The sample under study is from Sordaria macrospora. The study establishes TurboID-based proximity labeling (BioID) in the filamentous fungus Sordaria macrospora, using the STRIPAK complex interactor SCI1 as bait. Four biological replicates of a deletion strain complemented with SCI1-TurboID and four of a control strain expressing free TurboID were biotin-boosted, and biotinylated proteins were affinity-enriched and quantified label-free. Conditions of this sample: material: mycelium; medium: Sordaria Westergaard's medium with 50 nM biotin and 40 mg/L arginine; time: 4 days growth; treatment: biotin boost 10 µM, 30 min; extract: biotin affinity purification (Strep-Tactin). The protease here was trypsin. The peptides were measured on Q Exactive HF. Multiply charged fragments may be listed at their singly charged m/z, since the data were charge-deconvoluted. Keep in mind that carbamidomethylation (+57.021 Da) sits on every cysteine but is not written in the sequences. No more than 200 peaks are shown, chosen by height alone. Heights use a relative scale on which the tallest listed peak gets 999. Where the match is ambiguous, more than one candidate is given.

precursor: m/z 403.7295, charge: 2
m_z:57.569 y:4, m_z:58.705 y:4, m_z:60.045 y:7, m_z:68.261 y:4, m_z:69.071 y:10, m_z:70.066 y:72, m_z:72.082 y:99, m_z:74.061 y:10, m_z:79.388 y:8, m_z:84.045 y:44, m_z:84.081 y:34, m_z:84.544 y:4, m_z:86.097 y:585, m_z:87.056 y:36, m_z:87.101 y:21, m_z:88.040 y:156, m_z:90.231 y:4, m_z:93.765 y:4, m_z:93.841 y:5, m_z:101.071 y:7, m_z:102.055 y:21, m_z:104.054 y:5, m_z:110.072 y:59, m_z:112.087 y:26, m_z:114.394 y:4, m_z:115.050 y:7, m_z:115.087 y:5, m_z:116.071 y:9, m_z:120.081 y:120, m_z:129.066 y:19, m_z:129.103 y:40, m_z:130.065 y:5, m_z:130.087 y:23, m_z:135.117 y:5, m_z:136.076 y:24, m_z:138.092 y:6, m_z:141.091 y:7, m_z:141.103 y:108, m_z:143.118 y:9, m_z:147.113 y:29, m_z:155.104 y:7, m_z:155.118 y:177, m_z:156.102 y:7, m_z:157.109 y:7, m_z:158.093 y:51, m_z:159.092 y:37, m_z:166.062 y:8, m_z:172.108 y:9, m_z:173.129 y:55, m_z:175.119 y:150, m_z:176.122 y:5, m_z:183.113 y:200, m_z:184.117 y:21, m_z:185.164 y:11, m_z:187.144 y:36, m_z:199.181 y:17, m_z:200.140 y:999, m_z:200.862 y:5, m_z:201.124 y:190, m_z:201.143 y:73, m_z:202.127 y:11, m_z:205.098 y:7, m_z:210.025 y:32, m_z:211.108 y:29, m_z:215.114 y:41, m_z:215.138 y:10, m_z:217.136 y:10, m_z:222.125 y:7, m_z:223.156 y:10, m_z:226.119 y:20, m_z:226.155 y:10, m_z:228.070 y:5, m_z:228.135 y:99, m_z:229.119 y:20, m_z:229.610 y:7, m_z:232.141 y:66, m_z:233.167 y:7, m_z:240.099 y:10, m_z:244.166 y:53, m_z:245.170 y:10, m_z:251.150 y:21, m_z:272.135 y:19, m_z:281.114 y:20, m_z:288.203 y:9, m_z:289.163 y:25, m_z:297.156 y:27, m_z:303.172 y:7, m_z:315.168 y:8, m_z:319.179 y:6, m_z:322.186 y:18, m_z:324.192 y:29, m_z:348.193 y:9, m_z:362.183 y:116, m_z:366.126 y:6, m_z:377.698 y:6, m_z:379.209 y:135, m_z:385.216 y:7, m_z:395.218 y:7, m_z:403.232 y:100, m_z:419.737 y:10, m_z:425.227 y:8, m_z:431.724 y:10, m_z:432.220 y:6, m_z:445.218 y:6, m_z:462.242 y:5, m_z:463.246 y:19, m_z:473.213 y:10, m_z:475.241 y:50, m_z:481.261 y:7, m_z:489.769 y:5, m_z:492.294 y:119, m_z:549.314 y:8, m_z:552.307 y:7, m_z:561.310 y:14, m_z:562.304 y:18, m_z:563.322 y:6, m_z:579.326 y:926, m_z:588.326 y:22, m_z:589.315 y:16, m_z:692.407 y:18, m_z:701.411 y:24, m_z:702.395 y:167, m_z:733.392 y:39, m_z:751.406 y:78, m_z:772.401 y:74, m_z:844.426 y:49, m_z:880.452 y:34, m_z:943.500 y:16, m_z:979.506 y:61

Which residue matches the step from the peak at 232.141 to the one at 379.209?
Spacing 147.068 -> phenylalanine (F), residue mass 147.068.

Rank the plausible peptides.
1. NISLFGR [confident]

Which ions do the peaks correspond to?
60.045: immonium S
86.097: immonium L/I
87.056: a1
87.101: immonium L/I isotope
112.087: immonium R-NH3
120.081: immonium F
157.109: y1-H2O
158.093: y1-NH3
173.129: int. IS-CO
175.119: y1
176.122: y1 isotope
183.113: int. IS-H2O
184.117: int. IS-H2O isotope
200.140: a2
201.124: int. IS
201.143: a2 isotope
202.127: int. IS isotope
205.098: int. FG
211.108: b2-NH3
215.114: y2-NH3
228.135: b2
232.141: y2
297.156: b3-H2O
315.168: b3
348.193: int. SLF
362.183: y3-NH3
379.209: y3
395.218: prec-NH3++
492.294: y4
561.310: y5-H2O
562.304: y5-NH3
579.326: y5
692.407: y6

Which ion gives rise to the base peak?
The peak at m/z 200.140 is the ion a2, which here means the first 2 residues (NI), charge 1+, minus CO.

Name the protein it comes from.
Biotin carboxylase (SMACR_09567, A0A8S8ZG96), residues 303 to 309.

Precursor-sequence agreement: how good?
With a calculated m/z of 403.7296, the error comes to -0.2 ppm.